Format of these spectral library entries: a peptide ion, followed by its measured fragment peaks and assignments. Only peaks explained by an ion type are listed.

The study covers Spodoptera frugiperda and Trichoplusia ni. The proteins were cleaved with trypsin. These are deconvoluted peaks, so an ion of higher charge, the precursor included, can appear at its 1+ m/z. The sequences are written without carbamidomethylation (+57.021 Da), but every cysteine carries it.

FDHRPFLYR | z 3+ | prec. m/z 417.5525
110.071 12 immonium H
112.087 4 immonium R-NH3
120.081 100 immonium F
136.075 8 immonium Y
157.108 2 y1-H2O
158.092 6 y1-NH3
175.119 24 y1
217.133 3 internal PF-CO
235.108 3 a2
245.129 3 internal PF
253.093 4 internal DH
294.167 7 internal HR
321.156 3 y2-NH3
338.181 5 y2
358.212 2 internal PFL
409.191 2 internal DHR
451.266 5 y3
598.333 4 y4
678.362 2 y5-NH3
695.386 29 y5
834.461 2 y6-NH3
851.487 9 y6
971.520 6 y7-NH3
988.545 81 y7
1085.557 6 y8-H2O
1103.573 10 y8
Probability correct: 99%

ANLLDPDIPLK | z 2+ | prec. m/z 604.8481
129.102 11 y1-H2O
130.086 7 y1-NH3
147.113 20 y1
158.092 6 a2
169.061 19 b2-NH3
183.149 12 internal IP-CO
186.087 100 b2
199.180 9 internal LL-CO
200.139 7 internal NL-CO
201.123 7 internal LD-CO
211.144 13 internal IP
213.087 14 internal DP
227.175 4 internal LL
228.134 3 internal NL
229.118 5 internal LD
260.197 8 y2
271.177 4 a3
282.143 2 b3-NH3
299.171 27 b3
326.171 9 internal LDP
328.114 14 internal DPD
339.238 5 y3-H2O
342.202 5 internal LLD
357.250 95 y3
395.230 2 b4-NH3
441.198 5 internal LDPD
470.334 23 y4
585.361 2 y5
682.413 43 y6
797.440 14 y7
910.525 9 y8
1023.612 3 y9
Probability correct: 99%

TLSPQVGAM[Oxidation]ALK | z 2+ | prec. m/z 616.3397
129.066 3 internal GA
129.102 14 y1-H2O
130.086 10 y1-NH3
147.113 15 y1
157.097 11 internal VG
167.081 3 internal SP-H2O
183.113 4 internal LS-H2O
185.092 8 internal SP
187.144 100 a2
198.124 7 internal PQ-CO
201.123 5 internal LS
215.139 48 b2
226.119 33 internal PQ
260.197 5 y2
295.140 6 internal SPQ-H2O
302.171 9 b3
313.151 6 internal SPQ
325.187 9 internal PQV
331.234 4 y3
347.138 5 internal GAM[Oxidation]A
382.209 3 internal PQVG
412.218 3 internal SPQV
414.271 4 y4-CH4SO
478.271 5 y4
542.330 20 y6-CH4SO
549.307 3 y5
606.327 30 y6
641.398 20 y7-CH4SO
705.396 26 y7
769.457 5 y8-CH4SO
816.429 9 y8-NH3
833.454 9 y8
866.509 32 y9-CH4SO
913.482 7 y9-NH3
930.508 39 y9
953.540 13 y10-CH4SO
1017.538 10 y10
Probability correct: 99%